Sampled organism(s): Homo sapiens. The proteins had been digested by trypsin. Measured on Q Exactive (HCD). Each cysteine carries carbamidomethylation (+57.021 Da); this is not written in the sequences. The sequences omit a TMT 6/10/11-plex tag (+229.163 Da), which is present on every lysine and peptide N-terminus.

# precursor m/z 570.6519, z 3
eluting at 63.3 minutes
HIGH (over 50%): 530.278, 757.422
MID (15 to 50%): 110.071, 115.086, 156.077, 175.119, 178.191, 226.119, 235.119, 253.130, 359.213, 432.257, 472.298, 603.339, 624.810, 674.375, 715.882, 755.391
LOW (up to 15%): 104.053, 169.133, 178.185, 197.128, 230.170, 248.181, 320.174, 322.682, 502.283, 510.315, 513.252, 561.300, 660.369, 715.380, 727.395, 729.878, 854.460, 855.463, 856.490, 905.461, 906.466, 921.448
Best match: DGQPQVVPVEGSLR
Confidence: 99%
Mods: only the fixed ones; Formula: C71[13C]4H125N20[15N]O24; Calculated mass: 1708.9311 Da; Precursor error: +1.6 ppm; Share of listed intensity explained: 52%; Cleavages seen: 8 of 13; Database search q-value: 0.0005; Protein's organism: Homo sapiens; Order not shown by the fragments: D1-Q3, P4-Q5, G11-L13
Fragment matches:
| m/z | ion |
|---|---|
| 175.119 | y1 |
| 432.257 | y4 |
| 561.300 | y5 |
| 660.369 | y6 |
| 757.422 | y7 |
| 856.490 | y8 |
| 530.278 | b3 |
| 755.391 | b5 |
| 854.460 | b6 |
| 674.375 | y13-H2O(2+) |
| 513.252 | b3-NH3 |
| 502.283 | a3 |
| 727.395 | a5 |
| 169.133 | int. VP-CO |
| 197.128 | int. VP |
| 226.119 | int. QP |
| 230.170 | tag ion |
| 855.463 | b6 iso1 |